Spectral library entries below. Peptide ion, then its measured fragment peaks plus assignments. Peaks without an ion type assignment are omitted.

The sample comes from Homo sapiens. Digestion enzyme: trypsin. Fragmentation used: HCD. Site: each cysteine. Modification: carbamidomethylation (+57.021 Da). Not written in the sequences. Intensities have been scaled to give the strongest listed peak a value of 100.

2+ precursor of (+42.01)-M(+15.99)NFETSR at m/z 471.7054
190.054 (int. 100) "b1"
753.357 (int. 77) "y6"
492.245 (int. 51) "y4"
736.330 (int. 43) "y6-NH3"
363.201 (int. 40) "y3"
175.120 (int. 29) "y1"
639.313 (int. 26) "y5"
234.125 (int. 19) "internal NF-CO"
474.233 (int. 16) "y4-H2O"
162.060 (int. 16) "a1"
304.098 (int. 13) "b2"
262.153 (int. 13) "y2"
120.082 (int. 9) "imm. F"
158.093 (int. 9) "y1-NH3"
346.175 (int. 8) "y3-NH3"
240.099 (int. 6) "b2-CH4SO"
262.120 (int. 6) "internal NF"
245.125 (int. 6) "y2-NH3"
735.345 (int. 6) "y6-H2O"
451.167 (int. 5) "b3"
391.162 (int. 5) "internal NFE"
Match probability: 99%

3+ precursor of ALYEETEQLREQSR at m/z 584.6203
136.075 (int. 100) "imm. Y"
157.133 (int. 94) "a2"
265.117 (int. 25) "internal YE-CO"
185.128 (int. 21) "b2"
293.111 (int. 17) "internal YE"
175.118 (int. 10) "y1"
390.208 (int. 10) "y3"
262.149 (int. 6) "y2"
658.323 (int. 5) "y5-NH3"
771.405 (int. 5) "y6-NH3"
784.366 (int. 5) "y12++"
519.249 (int. 4) "y4"
348.190 (int. 4) "b3"
158.091 (int. 2) "y1-NH3"
638.817 (int. 2) "y10++ 13C"
231.096 (int. 2) "internal ET"
259.089 (int. 2) "internal EE"
501.233 (int. 1) "y4-H2O"
112.087 (int. 1) "imm. R-NH3"
638.313 (int. 1) "y10++"
422.155 (int. 1) "internal YEE"
359.153 (int. 1) "internal TEQ"
213.086 (int. 1) "internal ET-H2O"
Match probability: 99%